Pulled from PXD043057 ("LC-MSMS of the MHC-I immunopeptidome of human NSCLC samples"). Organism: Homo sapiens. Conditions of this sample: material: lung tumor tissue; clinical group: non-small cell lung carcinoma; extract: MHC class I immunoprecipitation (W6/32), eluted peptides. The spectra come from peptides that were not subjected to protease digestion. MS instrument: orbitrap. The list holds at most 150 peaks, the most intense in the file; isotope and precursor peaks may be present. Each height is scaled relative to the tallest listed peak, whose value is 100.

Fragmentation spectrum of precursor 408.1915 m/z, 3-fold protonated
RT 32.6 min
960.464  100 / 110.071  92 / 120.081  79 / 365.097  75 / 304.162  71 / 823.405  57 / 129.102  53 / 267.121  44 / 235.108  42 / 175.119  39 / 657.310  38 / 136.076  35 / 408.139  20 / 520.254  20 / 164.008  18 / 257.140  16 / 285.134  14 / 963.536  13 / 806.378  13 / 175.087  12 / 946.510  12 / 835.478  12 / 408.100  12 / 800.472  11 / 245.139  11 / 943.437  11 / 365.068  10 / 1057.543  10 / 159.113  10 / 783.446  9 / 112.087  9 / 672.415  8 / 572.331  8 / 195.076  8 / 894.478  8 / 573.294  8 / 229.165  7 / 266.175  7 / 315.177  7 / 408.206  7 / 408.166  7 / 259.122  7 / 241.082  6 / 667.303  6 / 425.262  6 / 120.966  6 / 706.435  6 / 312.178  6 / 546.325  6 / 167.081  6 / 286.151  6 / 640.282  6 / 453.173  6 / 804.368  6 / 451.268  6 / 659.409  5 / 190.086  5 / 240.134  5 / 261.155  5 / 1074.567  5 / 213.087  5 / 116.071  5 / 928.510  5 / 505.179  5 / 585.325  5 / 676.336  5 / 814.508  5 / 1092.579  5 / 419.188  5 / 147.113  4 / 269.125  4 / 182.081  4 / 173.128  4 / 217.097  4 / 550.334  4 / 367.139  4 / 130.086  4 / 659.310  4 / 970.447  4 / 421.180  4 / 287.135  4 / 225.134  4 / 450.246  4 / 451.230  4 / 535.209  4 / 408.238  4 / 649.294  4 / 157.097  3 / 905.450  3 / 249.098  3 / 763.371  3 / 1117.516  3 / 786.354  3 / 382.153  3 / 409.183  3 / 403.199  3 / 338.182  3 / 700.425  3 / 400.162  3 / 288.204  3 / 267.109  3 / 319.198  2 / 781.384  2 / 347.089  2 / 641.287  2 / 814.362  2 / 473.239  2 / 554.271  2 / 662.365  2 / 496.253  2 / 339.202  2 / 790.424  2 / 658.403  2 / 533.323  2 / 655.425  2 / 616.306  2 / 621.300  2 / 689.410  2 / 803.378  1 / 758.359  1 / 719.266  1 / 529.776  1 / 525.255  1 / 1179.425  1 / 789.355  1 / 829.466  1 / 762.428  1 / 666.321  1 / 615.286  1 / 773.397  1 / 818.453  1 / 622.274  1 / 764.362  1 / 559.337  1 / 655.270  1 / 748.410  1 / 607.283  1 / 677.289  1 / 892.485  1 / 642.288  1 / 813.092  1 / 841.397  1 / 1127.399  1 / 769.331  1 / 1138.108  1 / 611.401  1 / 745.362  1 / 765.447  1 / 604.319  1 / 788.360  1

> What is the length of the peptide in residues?
Peptide length = 9 residues.

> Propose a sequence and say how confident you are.
DFHFRTDER, 99%

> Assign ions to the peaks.
110.071 -> immonium H, 112.087 -> immonium R-NH3, 120.081 -> immonium F, 175.119 -> y1, 235.108 -> a2, 257.140 -> int(FH-CO), 285.134 -> int(FH), 286.151 -> y2-H2O, 287.135 -> y2-NH3, 304.162 -> y2, 382.153 -> b3-H2O, 400.162 -> b3, 403.199 -> y6-H2O 2+, 419.188 -> y3, 520.254 -> int(FRTD), 554.271 -> y8 2+, 659.310 -> y5-NH3, 676.336 -> y5, 806.378 -> y6-NH3, 823.405 -> y6, 943.437 -> y7-NH3, 960.464 -> y7

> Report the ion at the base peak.
m/z 960.464 is due to y7, that is, the last 7 residues (HFRTDER), charge 1+.

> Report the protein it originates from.
Targeting protein for Xklp2 (TPX2, Q9ULW0), residues 259 to 267.